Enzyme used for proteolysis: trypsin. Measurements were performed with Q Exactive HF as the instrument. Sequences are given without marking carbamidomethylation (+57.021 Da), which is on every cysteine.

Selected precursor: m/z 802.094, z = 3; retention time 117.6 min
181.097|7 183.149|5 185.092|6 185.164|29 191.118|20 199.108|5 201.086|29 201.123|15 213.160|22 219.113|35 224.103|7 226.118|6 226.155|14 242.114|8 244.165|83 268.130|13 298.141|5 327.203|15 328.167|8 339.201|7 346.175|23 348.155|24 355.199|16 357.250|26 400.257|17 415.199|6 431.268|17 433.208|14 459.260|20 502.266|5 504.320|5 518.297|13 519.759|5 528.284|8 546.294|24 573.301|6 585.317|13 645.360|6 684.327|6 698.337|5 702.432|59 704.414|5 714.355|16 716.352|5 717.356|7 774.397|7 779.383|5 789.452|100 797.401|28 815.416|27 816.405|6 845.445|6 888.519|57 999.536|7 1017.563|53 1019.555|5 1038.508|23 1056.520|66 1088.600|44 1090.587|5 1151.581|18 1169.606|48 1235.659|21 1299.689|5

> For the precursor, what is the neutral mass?
2403.260 Da, where the mass equals 3 times (m/z − 1.00728).

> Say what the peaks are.
- 181.097: internal TP-H2O
- 185.092: internal PS
- 185.164: a2
- 191.118: internal FA-CO
- 199.108: internal TP
- 201.086: internal AE
- 213.160: b2
- 219.113: internal FA
- 224.103: internal PSG-H2O
- 226.155: y2-H2O
- 242.114: internal PSG
- 244.165: y2
- 328.167: internal PTF-H2O
- 339.201: b4-H2O
- 346.175: internal PTF
- 348.155: internal FAE
- 355.199: internal PSGI
- 357.250: y3
- 433.208: internal SPTF
- 459.260: internal PTFL
- 502.266: internal PSGIF
- 504.320: y4
- 573.301: internal PSGIFA
- 789.452: y7
- 797.401: b8-H2O
- 815.416: b8
- 888.519: y8
- 1017.563: y9
- 1038.508: b11-H2O
- 1056.520: b11
- 1088.600: y10
- 1169.606: b12
- 1235.659: y11

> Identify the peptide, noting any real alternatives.
#1 LVGSVEETPSGIFAEVSPTFLPK (prob. 0.99)